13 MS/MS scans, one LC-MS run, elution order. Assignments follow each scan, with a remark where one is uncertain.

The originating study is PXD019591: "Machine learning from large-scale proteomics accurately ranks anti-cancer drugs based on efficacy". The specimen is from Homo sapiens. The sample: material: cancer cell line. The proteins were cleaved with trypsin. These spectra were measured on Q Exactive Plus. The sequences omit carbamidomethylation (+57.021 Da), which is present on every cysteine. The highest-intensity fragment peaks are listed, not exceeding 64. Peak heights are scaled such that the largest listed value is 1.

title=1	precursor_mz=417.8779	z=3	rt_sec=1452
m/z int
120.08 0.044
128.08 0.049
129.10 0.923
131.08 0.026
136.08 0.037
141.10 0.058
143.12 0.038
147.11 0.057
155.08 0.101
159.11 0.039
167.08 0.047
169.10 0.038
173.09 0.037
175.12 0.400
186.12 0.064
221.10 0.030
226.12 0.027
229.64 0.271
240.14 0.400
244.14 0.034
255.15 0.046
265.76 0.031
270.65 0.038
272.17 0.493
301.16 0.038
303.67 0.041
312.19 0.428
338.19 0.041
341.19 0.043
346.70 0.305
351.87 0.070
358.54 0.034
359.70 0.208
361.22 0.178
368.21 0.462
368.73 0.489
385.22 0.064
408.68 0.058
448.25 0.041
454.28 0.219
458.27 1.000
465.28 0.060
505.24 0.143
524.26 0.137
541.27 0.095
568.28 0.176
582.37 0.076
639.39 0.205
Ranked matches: unidentified

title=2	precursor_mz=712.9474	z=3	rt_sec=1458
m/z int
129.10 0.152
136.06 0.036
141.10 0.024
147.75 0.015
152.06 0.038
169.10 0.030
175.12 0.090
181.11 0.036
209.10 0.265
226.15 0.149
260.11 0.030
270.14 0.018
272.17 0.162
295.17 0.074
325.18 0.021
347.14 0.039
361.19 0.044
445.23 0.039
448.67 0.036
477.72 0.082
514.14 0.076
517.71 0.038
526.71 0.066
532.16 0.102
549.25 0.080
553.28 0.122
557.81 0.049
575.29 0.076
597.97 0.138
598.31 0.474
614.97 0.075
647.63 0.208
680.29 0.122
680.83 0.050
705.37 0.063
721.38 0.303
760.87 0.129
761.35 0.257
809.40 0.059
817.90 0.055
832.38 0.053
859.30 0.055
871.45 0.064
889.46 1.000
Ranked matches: none found

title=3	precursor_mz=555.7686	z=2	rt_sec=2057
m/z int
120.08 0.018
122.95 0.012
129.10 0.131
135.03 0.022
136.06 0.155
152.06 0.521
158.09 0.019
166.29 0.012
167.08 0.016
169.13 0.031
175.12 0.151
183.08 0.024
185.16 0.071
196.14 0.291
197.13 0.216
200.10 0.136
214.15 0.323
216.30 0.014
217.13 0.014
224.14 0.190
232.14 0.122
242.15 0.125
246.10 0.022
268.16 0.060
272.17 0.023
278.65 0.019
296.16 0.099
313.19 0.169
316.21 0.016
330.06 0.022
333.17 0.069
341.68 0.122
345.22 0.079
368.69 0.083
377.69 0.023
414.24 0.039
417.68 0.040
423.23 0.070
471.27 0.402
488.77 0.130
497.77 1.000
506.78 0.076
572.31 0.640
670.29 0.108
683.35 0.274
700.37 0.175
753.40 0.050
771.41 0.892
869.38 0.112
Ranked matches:
1. QLAQTGS[+79.9663]LGR (98%)
PTMs: phosphorylation on S7; Mass error: -0.4 ppm; Explained intensity: 53%; Cleavages seen: 6 of 9
Ions assigned: {"y1-NH3": 158.09, "y1": 175.12, "int(AQ)": 200.10, "a2": 214.15, "b2-H2O": 224.14, "y2": 232.14, "b2": 242.15, "b3-NH3": 296.16, "b3": 313.19, "y3": 345.22, "y4-H3PO4": 414.24, "b4-H2O": 423.23, "y5-H3PO4": 471.27, "p-H3PO4^2": 506.78, "y6-H3PO4": 572.31, "y6": 670.29, "y7-H3PO4": 700.37, "y8-H3PO4": 771.41, "y8": 869.38}

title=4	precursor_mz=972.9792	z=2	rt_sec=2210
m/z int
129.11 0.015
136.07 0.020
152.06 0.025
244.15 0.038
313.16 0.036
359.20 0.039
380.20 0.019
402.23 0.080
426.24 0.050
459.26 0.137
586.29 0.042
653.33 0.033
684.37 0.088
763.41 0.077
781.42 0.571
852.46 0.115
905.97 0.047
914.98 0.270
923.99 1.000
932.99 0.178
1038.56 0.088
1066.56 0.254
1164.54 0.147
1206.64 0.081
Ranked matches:
1. RSS[+79.9663]LQSPASVAPPQGPGTK (45%)
2. RSSLQS[+79.9663]PASVAPPQGPGTK (30%)
3. RS[+79.9663]SLQSPASVAPPQGPGTK (20%)
Ions assigned, taking the likeliest candidate: {"b3-H3PO4": 313.16, "y4": 402.23, "b4-H3PO4": 426.24, "y5": 459.26, "y7": 684.37, "y8-H2O": 763.41, "y8": 781.42, "y9": 852.46, "p-H3PO4^2": 923.99, "y11": 1038.56, "b11-H3PO4": 1066.56, "b11": 1164.54, "y13": 1206.64}

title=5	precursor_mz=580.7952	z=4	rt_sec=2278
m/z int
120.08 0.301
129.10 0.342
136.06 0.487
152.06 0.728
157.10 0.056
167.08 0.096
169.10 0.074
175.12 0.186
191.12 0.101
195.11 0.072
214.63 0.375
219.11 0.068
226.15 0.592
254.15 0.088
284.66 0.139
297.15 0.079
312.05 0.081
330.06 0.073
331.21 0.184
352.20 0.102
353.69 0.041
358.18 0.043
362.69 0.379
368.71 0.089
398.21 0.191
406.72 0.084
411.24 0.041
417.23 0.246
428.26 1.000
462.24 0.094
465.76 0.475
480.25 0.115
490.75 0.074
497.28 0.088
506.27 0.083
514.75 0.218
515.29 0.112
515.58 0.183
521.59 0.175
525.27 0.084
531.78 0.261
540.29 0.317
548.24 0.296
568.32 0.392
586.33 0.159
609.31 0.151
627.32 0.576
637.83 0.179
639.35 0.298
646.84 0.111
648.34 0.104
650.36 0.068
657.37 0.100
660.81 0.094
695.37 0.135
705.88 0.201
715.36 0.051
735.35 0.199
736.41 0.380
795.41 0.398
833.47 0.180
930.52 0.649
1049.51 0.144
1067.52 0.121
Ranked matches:
1. FAAHISPAQGSPKPPPAAS[+79.9663]PGVR (99%)
PTMs: phosphorylation on S19; Mass error: -0.4 ppm; Explained intensity: 71%; Cleavages seen: 13 of 22; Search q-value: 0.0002
Ions assigned: {"imm. F": 120.08, "int(GV-CO)": 129.10, "int(GV)": 157.10, "int(PA)": 169.10, "y1": 175.12, "a2": 191.12, "int(PP)": 195.11, "y4^2": 214.63, "b2": 219.11, "int(PK)": 226.15, "int(PGV)": 254.15, "y6-H3PO4^2": 284.66, "int(PAQ)": 297.15, "y3": 331.21, "b7-H2O^2": 353.69, "b7^2": 362.69, "y8-H3PO4^2": 368.71, "b8^2": 398.21, "y4-NH3": 411.24, "y9-H3PO4^2": 417.23, "y4": 428.26, "b9^2": 462.24, "y10-H3PO4^2": 465.76, "b10^2": 490.75, "y5-H3PO4": 497.28, "y10^2": 514.75, "b5": 540.29, "y6-H3PO4": 568.32, "b6-H2O": 609.31, "b6": 627.32, "b13-H2O^2": 637.83, "y7-H3PO4": 639.35, "b13^2": 646.84, "y14-H3PO4^2": 650.36, "b14^2": 695.37, "y8-H3PO4": 736.41, "b8": 795.41, "y9-H3PO4": 833.47, "y10-H3PO4": 930.52, "b11-H2O": 1049.51, "b11": 1067.52}

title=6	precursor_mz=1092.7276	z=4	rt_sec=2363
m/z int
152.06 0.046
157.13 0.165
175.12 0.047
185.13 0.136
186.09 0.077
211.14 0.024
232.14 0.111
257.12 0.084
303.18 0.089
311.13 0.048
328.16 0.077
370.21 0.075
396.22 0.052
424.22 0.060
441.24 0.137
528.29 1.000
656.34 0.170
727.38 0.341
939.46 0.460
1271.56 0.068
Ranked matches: no reliable match

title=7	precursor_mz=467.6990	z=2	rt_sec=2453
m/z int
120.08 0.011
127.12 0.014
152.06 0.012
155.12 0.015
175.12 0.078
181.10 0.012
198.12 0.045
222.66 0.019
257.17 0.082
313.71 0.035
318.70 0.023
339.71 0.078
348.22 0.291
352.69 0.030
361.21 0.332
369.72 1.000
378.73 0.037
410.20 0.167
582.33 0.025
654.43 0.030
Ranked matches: unidentified

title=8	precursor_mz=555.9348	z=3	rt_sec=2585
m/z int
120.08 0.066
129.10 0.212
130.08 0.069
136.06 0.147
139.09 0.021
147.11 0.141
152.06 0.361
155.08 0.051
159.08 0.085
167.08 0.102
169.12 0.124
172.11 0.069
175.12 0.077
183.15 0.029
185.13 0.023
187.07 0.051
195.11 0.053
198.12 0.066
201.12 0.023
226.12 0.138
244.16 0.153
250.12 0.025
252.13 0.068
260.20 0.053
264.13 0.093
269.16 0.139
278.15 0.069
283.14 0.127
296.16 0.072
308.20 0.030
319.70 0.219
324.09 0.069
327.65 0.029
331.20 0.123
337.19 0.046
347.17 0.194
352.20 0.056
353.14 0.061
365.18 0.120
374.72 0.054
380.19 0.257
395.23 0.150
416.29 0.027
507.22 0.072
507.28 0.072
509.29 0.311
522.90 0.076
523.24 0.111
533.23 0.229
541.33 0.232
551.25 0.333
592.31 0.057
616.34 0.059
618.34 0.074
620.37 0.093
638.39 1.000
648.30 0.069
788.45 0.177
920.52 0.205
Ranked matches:
1. GES[+79.9663]PPTPPGQPPISPK (80%)
2. GESPPT[+79.9663]PPGQPPISPK (15%)
Ions assigned, taking the likeliest candidate: {"y1-H2O": 129.10, "y1-NH3": 130.08, "y1": 147.11, "int(PG)": 155.08, "b2": 187.07, "int(PP)": 195.11, "int(IS)": 201.12, "y2": 244.16, "int(PPG)": 252.13, "int(PPT-H2O)": 278.15, "int(PGQ)": 283.14, "int(PPT)": 296.16, "int(PPI)": 308.20, "y6^2": 319.70, "y3": 331.20, "b4-H3PO4": 353.14, "y7-H2O^2": 374.72, "int(PPGQ)": 380.19, "int(PPIS)": 395.23, "y10^2": 509.29, "y5": 541.33, "b6-H3PO4": 551.25, "y6-H2O": 620.37, "y6": 638.39, "b7-H3PO4": 648.30, "y9": 920.52}

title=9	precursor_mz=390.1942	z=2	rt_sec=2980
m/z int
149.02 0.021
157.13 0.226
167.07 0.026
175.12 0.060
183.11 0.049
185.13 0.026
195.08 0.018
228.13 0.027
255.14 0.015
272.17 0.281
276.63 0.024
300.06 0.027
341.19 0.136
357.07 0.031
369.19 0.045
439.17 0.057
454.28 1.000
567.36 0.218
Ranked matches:
1. AVLGS[+79.9663]PR (60%)
2. another sequence or form (40%)
Ions assigned: {"y1": 175.12, "y2-NH3": 255.14, "y2": 272.17, "y3-H3PO4": 341.19, "y3": 439.17}

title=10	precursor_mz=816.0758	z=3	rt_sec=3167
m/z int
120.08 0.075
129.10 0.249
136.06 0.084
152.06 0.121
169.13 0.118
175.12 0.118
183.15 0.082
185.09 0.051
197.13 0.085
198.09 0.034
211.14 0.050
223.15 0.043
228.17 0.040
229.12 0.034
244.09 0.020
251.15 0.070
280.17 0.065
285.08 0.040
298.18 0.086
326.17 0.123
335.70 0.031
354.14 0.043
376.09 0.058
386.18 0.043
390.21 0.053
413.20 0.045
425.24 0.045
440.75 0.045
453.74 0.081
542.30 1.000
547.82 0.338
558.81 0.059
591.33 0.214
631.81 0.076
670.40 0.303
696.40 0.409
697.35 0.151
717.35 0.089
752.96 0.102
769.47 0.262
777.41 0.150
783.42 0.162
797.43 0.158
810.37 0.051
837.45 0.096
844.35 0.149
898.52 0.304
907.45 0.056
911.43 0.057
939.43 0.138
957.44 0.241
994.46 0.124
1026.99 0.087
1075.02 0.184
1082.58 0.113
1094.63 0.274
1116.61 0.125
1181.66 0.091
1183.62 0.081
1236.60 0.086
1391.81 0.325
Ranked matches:
1. S[+79.9663]SSQSTFHIPLSPVEVKPGNVR (25%)
2. SS[+79.9663]SQSTFHIPLSPVEVKPGNVR (20%)
3. SSS[+79.9663]QSTFHIPLSPVEVKPGNVR (20%)
4. SSSQS[+79.9663]TFHIPLSPVEVKPGNVR (15%)
5. another sequence or form (20%)
Ions assigned, taking the likeliest candidate: {"imm. F": 120.08, "int(PV-CO)": 169.13, "y1": 175.12, "int(IP-CO)": 183.15, "int(SP)": 185.09, "int(PV)": 197.13, "int(IP)": 211.14, "int(HI-CO)": 223.15, "int(VK)": 228.17, "int(VE)": 229.12, "b3-H3PO4": 244.09, "int(HI)": 251.15, "int(PLS-H2O)": 280.17, "int(PLS)": 298.18, "int(PVE)": 326.17, "y6^2": 335.70, "int(TFH)": 386.18, "int(SPVE)": 413.20, "int(PVEV)": 425.24, "y8-H2O^2": 440.75, "y5": 542.30, "y10^2": 547.82, "y11^2": 591.33, "y6": 670.40, "y13^2": 696.40, "y7": 769.47, "p-H3PO4^3": 783.42, "b8-H3PO4": 844.35, "b9-H3PO4": 957.44, "y10": 1094.63, "y11": 1181.66, "y13": 1391.81}

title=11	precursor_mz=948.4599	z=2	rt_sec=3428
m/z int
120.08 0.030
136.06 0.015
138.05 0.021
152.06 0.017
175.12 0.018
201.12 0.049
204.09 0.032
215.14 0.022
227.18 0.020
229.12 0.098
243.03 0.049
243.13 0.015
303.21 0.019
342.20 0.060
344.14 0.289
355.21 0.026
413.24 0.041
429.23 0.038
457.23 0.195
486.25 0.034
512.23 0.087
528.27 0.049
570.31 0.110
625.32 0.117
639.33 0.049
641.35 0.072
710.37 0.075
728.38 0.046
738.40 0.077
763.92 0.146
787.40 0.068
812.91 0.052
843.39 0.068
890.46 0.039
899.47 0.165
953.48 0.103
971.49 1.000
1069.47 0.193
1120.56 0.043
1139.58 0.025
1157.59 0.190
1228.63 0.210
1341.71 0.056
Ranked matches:
1. DLDLLASVPSPSSSGS[+79.9663]RK (30%)
2. DLDLLASVPSPSSS[+79.9663]GSRK (20%)
3. DLDLLASVPSPSS[+79.9663]SGSRK (20%)
4. DLDLLASVPSPS[+79.9663]SSGSRK (15%)
5. another sequence or form (15%)
Ions assigned, taking the likeliest candidate: {"a2": 201.12, "int(LL)": 227.18, "b2": 229.12, "y2": 303.21, "int(LDL)": 342.20, "b3": 344.14, "int(DLLA)": 413.24, "a4": 429.23, "b4": 457.23, "y10-H3PO4^2": 486.25, "b5": 570.31, "b6": 641.35, "b7-H2O": 710.37, "b7": 728.38, "y8-H3PO4": 787.40, "p-H3PO4^2": 899.47, "y10-H3PO4": 971.49, "y10": 1069.47, "y12-H3PO4": 1157.59, "y13-H3PO4": 1228.63, "y14-H3PO4": 1341.71}

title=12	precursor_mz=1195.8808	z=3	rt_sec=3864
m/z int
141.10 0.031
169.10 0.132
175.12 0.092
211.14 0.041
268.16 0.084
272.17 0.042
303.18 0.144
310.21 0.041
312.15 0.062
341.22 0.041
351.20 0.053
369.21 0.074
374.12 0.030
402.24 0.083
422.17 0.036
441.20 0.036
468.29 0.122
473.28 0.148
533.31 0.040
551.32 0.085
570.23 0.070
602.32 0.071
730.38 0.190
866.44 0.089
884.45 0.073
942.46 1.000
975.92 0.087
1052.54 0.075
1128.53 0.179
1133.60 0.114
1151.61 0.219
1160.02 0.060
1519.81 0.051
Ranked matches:
1. GPSPLVTMTPAVPAVTPVDEES[+79.9663]SDGEPDQEAVQR (40%)
2. GPSPLVTMTPAVPAVTPVDEESS[+79.9663]DGEPDQEAVQR (40%)
3. GPSPLVTMTPAVPAVT[+79.9663]PVDEESSDGEPDQEAVQR (10%)
Ions assigned, taking the likeliest candidate: {"int(PA-CO)": 141.10, "int(PA)": 169.10, "y1": 175.12, "int(PL)": 211.14, "int(PAV)": 268.16, "y2": 303.18, "int(PLV)": 310.21, "int(PVD)": 312.15, "int(TPAV)": 369.21, "int(DEE)": 374.12, "y3": 402.24, "int(PVDE)": 441.20, "y4": 473.28, "b6-H2O": 533.31, "b6": 551.32, "y5": 602.32, "y6": 730.38, "b9-H2O": 866.44, "b9": 884.45, "y8": 942.46, "b11": 1052.54, "y10": 1128.53, "b12-H2O": 1133.60, "b12": 1151.61, "b16": 1519.81}

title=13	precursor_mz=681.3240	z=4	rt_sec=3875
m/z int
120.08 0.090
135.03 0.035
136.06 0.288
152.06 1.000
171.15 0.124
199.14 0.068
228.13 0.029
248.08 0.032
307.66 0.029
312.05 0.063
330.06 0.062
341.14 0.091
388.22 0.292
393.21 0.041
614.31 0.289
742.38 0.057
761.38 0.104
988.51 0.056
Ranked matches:
1. VVGSMPTAGSAGS[+79.9663]VPENLNLFPEPGSK (20%)
2. VVGS[+79.9663]MPTAGSAGSVPENLNLFPEPGSK (15%)
3. VVGSMPTAGS[+79.9663]AGSVPENLNLFPEPGSK (15%)
4. VVGSMPT[+79.9663]AGSAGSVPENLNLFPEPGSK (5%)
5. another sequence or form (45%)
Ions assigned, taking the likeliest candidate: {"imm. F": 120.08, "a2": 171.15, "b2": 199.14, "y6^2": 307.66, "int(PEN)": 341.14, "y4": 388.22, "y6": 614.31, "y7": 761.38, "y9": 988.51}